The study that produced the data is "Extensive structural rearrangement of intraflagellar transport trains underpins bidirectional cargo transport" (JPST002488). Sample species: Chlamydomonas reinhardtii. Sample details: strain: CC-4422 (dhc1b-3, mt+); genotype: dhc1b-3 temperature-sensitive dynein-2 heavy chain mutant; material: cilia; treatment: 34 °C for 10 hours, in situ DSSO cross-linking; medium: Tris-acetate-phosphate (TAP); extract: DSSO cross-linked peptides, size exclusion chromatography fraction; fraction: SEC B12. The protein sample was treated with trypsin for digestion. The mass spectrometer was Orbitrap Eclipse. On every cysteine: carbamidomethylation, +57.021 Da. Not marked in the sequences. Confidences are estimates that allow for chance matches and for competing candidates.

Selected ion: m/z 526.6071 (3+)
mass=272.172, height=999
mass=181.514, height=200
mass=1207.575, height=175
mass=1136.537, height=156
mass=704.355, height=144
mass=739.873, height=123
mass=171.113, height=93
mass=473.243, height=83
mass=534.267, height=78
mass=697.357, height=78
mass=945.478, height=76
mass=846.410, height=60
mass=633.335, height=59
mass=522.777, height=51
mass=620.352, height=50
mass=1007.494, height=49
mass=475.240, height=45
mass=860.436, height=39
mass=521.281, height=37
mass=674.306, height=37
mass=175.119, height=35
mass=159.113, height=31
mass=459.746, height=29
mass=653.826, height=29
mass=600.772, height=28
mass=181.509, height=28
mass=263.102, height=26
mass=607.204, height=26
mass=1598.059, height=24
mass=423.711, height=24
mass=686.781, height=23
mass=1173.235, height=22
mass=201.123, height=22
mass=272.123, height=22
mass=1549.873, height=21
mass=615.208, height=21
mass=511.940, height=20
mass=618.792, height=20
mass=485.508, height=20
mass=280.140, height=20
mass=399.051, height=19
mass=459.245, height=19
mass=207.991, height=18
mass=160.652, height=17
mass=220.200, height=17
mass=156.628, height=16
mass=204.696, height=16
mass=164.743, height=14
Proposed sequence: VAEQFRDVVFDPR
Estimated probability: 99%
Alternative assignments: none in contention
Mods: none
Molecular formula: C71H108N20O21
Bonds covered: 7 of 12
Organism: Chlamydomonas reinhardtii
Order not fixed by the main ion series: E3-D7, F10-D11
Ion assignments:
m/z 171.113: b2
m/z 175.119: y1
m/z 263.102: int. FD
m/z 272.172: y2
m/z 423.711: b7 2+
m/z 473.243: b8 2+
m/z 522.777: b9 2+
m/z 534.267: y4
m/z 633.335: y5
m/z 653.826: b11 2+
m/z 704.355: y11 2+
m/z 739.873: y12 2+
m/z 846.410: b7
m/z 945.478: b8